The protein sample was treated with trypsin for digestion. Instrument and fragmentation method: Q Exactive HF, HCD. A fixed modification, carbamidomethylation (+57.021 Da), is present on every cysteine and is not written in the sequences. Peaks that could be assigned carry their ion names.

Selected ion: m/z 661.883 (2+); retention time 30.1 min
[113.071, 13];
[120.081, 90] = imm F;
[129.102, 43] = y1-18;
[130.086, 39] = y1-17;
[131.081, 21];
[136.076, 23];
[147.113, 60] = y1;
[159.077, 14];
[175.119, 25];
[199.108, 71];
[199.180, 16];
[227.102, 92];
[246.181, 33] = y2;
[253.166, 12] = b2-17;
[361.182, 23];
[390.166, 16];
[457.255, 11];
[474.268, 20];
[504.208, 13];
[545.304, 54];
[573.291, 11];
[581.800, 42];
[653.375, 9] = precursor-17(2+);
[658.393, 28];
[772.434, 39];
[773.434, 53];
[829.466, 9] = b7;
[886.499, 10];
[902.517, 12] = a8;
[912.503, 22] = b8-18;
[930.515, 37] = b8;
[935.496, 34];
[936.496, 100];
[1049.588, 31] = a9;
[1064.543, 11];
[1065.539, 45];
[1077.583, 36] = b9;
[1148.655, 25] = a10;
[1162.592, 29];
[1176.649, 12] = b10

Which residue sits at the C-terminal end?
K = lysine.

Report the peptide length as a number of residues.
The peptide has 11 residues.

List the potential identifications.
  LRQIFNGTFVK [very high, 99%]

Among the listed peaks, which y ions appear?
y1 and y2.

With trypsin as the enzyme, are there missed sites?
The missed-cleavage count is 1, with no cut after R2.